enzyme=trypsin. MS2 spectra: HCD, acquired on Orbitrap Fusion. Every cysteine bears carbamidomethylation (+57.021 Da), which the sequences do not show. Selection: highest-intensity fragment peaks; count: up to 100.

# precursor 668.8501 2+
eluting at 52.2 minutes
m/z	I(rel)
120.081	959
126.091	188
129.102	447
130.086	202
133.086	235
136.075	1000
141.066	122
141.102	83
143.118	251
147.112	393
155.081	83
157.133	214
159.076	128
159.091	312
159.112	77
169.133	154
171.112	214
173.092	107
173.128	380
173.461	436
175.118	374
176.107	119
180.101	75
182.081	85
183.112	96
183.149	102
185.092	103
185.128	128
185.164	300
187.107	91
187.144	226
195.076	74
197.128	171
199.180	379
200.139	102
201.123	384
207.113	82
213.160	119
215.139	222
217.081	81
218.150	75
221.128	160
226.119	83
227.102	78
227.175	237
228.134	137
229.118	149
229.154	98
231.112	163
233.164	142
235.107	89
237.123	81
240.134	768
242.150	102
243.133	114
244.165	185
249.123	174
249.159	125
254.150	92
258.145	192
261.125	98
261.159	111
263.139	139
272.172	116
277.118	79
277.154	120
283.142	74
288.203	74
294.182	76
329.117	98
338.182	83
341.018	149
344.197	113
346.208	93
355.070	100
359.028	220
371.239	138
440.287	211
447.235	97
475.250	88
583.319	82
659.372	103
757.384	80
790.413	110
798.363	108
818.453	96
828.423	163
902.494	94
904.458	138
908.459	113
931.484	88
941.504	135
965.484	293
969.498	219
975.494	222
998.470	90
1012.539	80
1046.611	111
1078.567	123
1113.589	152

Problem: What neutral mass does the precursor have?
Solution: 1335.686 Da, which is the difference m/z − 1.00728 multiplied by 2.

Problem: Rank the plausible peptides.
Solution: FTIANMAIEAGAK, 99%

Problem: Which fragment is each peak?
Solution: 147.112 (y1 +K), 218.150 (y2 +A), 346.208 (y4 +AG), 475.250 (y5 +E), 659.372 (y7 +AI), 790.413 (y8 +M), 904.458 (y9 +N), 975.494 (y10 +A), 249.123 (b2 +FT), 129.102 (y1-H2O), 130.086 (y1-NH3), 200.139 (y2-H2O), 201.123 (y2-NH3), 258.145 (y3-NH3), 231.112 (b2-H2O), 344.197 (b3-H2O), 221.128 (a2), 120.081 (Imm-F)

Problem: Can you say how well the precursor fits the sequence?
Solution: By calculation the m/z is 668.8501, which means an error of 0.0 ppm.

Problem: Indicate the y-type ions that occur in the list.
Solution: y1, y2, y4, y5, y7, y8, y9 and y10.

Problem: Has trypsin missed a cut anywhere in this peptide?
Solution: None were missed.